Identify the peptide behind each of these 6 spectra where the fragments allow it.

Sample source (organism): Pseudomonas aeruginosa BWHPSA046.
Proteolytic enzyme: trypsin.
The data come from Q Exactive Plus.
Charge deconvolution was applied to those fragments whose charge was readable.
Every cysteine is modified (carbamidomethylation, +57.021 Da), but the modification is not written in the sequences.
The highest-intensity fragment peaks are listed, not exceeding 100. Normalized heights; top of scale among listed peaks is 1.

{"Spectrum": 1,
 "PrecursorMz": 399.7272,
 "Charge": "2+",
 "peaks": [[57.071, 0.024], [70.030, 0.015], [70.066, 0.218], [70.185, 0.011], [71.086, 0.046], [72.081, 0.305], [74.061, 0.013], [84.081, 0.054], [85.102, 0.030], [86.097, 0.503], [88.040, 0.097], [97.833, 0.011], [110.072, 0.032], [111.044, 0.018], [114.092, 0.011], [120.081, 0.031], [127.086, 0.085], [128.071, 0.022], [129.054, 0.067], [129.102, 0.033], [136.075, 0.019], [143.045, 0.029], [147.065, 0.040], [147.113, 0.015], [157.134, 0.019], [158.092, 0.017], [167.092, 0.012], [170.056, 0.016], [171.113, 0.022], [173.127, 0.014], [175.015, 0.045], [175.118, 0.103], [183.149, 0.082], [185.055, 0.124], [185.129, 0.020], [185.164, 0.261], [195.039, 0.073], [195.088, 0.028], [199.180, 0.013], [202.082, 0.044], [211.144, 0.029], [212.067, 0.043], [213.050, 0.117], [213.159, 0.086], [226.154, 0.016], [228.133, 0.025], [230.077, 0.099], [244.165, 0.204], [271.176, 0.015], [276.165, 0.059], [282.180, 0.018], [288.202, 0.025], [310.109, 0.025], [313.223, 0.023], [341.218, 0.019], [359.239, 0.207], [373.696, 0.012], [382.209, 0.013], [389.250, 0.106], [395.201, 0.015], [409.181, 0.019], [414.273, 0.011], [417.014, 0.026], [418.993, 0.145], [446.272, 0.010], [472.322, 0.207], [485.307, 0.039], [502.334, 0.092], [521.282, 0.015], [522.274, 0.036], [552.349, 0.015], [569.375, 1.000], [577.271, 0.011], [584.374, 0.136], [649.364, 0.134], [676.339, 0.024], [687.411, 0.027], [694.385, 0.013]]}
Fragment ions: 175.12 (y1 +R); 288.20 (y2 +L); 359.24 (y3 +A); 472.32 (y4 +L); 569.38 (y5 +P); 230.08 (b2 +DN); 158.09 (y1-NH3); 271.18 (y2-NH3); 552.35 (y5-NH3); 212.07 (b2-H2O); 213.05 (b2-NH3); 88.04 (a1); 202.08 (a2); 157.13 (internal LA-CO); 183.15 (internal PL-CO); 185.13 (internal LA); 211.14 (internal PL); 282.18 (internal PLA); 70.07 (imm P); 86.10 (imm L/I)
Peptide matches:
- DNPLALR 85%

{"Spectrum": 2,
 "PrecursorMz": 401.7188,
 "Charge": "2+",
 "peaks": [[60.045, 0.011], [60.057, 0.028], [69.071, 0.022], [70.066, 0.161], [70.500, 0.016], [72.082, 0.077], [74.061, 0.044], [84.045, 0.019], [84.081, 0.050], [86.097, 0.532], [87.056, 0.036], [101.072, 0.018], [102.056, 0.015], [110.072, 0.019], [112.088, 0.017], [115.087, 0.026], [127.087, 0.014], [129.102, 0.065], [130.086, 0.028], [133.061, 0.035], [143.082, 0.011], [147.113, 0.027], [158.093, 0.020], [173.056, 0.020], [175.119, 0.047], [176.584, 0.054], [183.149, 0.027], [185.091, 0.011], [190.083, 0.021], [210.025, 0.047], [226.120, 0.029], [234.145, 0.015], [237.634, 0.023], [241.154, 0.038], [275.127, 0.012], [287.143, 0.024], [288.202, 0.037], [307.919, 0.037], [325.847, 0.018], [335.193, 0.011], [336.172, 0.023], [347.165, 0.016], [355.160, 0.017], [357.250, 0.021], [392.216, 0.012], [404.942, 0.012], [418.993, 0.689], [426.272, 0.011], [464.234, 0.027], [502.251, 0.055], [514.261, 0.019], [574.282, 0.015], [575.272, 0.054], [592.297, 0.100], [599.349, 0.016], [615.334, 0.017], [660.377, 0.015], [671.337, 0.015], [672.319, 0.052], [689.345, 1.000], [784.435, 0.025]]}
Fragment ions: 147.11 (y1 +K); 234.15 (y2 +S); 335.19 (y3 +T); 464.23 (y4 +E); 592.30 (y5 +Q); 689.35 (y6 +P); 129.10 (y1-H2O); 130.09 (y1-NH3); 574.28 (y5-H2O); 575.27 (y5-NH3); 671.34 (y6-H2O); 672.32 (y6-NH3); 336.17 (y6-H2O++); 183.15 (a2); 226.12 (internal PQ); 355.16 (internal PQE); 60.05 (imm S); 70.07 (imm P); 74.06 (imm T); 84.05 (imm E-H2O); 84.08 (imm K-NH3); 86.10 (imm L/I); 101.07 (imm Q); 102.06 (imm E)
Peptide matches:
- IPQETSK 98%

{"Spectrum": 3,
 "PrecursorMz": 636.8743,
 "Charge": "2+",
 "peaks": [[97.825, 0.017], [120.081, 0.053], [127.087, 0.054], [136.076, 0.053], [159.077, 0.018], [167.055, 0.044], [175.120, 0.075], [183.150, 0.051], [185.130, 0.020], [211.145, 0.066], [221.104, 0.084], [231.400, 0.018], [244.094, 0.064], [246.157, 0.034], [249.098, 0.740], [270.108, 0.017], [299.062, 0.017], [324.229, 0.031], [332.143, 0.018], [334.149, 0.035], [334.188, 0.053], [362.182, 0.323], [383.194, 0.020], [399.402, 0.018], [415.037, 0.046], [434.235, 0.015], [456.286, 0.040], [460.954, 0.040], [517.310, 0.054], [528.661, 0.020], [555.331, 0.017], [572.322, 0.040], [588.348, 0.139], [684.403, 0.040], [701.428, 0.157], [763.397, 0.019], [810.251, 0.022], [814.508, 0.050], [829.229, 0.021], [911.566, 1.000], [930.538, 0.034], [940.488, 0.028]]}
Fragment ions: -
Peptide matches: none found

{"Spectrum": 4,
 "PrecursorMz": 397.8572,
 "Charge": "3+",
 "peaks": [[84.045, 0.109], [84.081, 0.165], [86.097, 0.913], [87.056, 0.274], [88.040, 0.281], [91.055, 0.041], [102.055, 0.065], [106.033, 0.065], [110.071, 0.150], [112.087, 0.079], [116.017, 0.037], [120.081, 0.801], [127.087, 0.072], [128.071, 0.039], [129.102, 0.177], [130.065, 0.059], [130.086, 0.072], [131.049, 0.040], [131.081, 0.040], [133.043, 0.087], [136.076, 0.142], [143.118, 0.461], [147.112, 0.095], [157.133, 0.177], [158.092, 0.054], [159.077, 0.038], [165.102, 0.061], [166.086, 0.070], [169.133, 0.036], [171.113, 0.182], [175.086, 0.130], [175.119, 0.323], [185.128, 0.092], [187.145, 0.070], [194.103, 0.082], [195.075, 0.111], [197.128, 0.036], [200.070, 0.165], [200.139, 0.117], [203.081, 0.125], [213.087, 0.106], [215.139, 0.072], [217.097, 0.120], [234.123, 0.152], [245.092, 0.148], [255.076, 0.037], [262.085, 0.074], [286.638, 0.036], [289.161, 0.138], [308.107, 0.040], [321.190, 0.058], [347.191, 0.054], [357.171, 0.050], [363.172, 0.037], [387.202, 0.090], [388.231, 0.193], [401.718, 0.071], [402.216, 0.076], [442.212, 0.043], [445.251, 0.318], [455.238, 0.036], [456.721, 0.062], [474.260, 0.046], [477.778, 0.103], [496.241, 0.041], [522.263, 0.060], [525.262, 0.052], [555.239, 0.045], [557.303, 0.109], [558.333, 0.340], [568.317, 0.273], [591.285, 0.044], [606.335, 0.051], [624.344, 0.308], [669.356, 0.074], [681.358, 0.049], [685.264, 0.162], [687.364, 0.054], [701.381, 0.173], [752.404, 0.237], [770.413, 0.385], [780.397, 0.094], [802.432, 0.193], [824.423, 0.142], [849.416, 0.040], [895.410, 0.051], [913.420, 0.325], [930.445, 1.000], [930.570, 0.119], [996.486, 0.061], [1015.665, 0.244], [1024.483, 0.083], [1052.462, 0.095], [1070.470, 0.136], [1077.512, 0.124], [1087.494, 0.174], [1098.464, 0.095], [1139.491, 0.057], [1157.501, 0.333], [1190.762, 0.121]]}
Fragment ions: -
Peptide matches: no peptide assigned

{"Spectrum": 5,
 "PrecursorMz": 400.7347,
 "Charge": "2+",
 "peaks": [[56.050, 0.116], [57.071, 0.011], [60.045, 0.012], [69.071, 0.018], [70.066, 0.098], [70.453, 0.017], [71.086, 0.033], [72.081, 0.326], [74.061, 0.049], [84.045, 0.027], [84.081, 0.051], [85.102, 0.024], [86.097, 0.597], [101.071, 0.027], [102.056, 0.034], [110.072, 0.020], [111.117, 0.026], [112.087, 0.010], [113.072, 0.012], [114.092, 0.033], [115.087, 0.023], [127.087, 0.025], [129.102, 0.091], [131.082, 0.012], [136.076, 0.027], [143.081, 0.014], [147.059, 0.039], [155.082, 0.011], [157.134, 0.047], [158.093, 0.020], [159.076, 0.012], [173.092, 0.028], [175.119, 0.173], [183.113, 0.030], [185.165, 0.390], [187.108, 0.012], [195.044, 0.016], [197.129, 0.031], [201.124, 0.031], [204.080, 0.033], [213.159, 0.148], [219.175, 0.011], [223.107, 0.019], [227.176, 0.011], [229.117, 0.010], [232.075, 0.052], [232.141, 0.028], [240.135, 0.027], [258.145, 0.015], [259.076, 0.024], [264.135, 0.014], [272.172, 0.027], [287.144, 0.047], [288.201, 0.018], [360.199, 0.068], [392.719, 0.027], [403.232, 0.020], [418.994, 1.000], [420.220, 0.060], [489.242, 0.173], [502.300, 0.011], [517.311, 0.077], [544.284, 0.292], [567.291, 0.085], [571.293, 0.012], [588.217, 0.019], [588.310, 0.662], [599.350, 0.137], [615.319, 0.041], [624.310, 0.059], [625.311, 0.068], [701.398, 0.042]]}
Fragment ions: 175.12 (y1 +R); 232.14 (y2 +G); 360.20 (y3 +Q); 489.24 (y4 +E); 588.31 (y5 +V); 701.40 (y6 +I); 213.16 (b2 +VI); 158.09 (y1-NH3); 185.17 (a2); 201.12 (internal VE-CO); 229.12 (internal VE); 72.08 (imm V); 84.05 (imm E-H2O); 86.10 (imm L/I); 101.07 (imm Q); 102.06 (imm E); 112.09 (imm R-NH3)
Peptide matches:
- VIVEQGR 90%

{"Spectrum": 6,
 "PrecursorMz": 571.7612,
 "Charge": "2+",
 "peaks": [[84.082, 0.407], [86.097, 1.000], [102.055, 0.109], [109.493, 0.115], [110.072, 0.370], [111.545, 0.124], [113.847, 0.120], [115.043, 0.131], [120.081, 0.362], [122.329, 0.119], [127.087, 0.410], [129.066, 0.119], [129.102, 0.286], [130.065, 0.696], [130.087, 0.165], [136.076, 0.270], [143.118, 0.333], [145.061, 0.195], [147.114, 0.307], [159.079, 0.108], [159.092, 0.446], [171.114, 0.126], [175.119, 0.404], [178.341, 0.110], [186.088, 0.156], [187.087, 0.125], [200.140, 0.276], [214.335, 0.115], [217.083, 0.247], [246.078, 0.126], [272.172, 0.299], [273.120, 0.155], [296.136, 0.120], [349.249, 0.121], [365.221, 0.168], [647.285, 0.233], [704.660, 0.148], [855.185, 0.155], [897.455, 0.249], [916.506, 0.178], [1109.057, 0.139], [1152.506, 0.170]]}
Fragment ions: -
Peptide matches: no peptide assigned